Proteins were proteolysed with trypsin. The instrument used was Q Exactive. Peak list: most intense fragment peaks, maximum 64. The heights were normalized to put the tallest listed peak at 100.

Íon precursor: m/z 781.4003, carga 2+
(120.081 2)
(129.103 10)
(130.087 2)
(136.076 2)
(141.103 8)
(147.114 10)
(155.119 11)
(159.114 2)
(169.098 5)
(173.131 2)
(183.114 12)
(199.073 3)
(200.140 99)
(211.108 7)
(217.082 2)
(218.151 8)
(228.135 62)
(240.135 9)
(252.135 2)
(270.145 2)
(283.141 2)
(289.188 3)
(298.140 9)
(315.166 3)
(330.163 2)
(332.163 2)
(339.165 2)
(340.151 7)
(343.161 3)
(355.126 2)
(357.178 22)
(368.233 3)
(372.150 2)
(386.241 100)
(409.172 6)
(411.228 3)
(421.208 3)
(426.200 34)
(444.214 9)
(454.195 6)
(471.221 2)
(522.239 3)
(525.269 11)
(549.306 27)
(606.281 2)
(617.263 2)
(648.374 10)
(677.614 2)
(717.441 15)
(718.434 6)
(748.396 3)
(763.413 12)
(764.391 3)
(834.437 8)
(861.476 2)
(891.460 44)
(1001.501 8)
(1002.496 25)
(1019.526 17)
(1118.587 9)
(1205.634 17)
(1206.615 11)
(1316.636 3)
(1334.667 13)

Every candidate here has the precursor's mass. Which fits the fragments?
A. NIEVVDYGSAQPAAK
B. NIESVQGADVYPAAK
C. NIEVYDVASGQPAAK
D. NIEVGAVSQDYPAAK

Choice B, NIESVQGADVYPAAK.

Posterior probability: 99%
Peak identities:
147.11 → y1 +K
218.15 → y2 +A
289.19 → y3 +A
386.24 → y4 +P
549.31 → y5 +Y
648.37 → y6 +V
834.44 → y8 +AD
891.46 → y9 +G
1019.53 → y10 +Q
1118.59 → y11 +V
1334.67 → y13 +ES
228.14 → b2 +NI
357.18 → b3 +E
444.21 → b4 +S
129.10 → y1-H2O
130.09 → y1-NH3
368.23 → y4-H2O
1001.50 → y10-H2O
1002.50 → y10-NH3
211.11 → b2-NH3
339.17 → b3-H2O
340.15 → b3-NH3
426.20 → b4-H2O
525.27 → b5-H2O
200.14 → a2
141.10 → int(PA-CO)
169.10 → int(PA)
199.07 → int(ES-H2O)
217.08 → int(ES)
240.14 → int(PAA)
315.17 → int(SVQ)
332.16 → int(YPA)
343.16 → int(GADV)
372.15 → int(QGAD)
136.08 → imm(Y)